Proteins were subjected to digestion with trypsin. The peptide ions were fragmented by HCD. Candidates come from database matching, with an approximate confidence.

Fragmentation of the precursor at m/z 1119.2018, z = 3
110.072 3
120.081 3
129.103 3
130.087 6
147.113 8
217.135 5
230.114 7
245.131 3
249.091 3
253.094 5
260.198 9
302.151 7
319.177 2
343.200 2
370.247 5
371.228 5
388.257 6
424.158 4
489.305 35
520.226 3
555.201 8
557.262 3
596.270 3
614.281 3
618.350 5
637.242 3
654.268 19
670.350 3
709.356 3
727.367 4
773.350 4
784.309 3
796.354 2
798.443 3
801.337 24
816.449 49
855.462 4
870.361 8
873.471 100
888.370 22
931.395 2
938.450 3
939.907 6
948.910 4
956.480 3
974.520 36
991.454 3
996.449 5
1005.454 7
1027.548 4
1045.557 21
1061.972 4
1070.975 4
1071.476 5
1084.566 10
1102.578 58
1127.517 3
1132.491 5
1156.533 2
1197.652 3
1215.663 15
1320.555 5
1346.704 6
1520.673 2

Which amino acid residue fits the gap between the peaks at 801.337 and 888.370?
A residue mass of 87.032, that of serine (S), matches the observed gap of 87.033.

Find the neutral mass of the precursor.
In daltons, 3354.584, from (m/z − 1.00728) × 3.

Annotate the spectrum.
147.113 [y1 +K], 260.198 [y2 +I], 388.257 [y3 +Q], 489.305 [y4 +T], 618.350 [y5 +E], 816.449 [y7 +PT], 873.471 [y8 +G], 974.520 [y9 +T], 1045.557 [y10 +A], 1102.578 [y11 +G], 1215.663 [y12 +L], 1346.704 [y13 +M], 253.094 [b2 +HD], 424.158 [b4 +GN], 555.201 [b5 +M], 654.268 [b6 +V], 801.337 [b7 +F], 888.370 [b8 +S], 1132.491 [b10 +PF], 1320.555 [b12 +GM], 1520.673 [b14 +SL], 796.354 [b15++ +A], 948.910 [b18++ +M[Oxidation]TG], 1005.454 [b19++ +L], 1070.975 [b20++ +M], 1127.517 [b21++ +L], 129.103 [y1-H2O], 130.087 [y1-NH3], 370.247 [y3-H2O], 371.228 [y3-NH3], 798.443 [y7-H2O], 855.462 [y8-H2O], 1027.548 [y10-H2O], 1084.566 [y11-H2O], 1197.652 [y12-H2O], 637.242 [b6-NH3], 784.309 [b7-NH3], 870.361 [b8-H2O], 939.907 [b18-H2O++], 996.449 [b19-H2O++], 1061.972 [b20-H2O++], 217.135 [PF-CO internal], 230.114 [TQ internal], 245.131 [PF internal], 249.091 [M[Oxidation]T internal], 302.151 [PFG internal], 343.200 [TQI internal], 520.226 [PFGMS internal], 557.262 [PTETQ internal], 110.072 [imm(H)], 120.081 [imm(F)], 1071.476 [b20++ isotope]

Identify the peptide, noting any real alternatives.
HDGNMVFSPFGMSLAM[Oxidation]TGLMLGATGPTETQIK (confidence 0.99)

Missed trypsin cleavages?
Zero missed sites.

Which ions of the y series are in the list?
y1, y2, y3, y4, y5, y7, y8, y9, y10, y11, y12 and y13.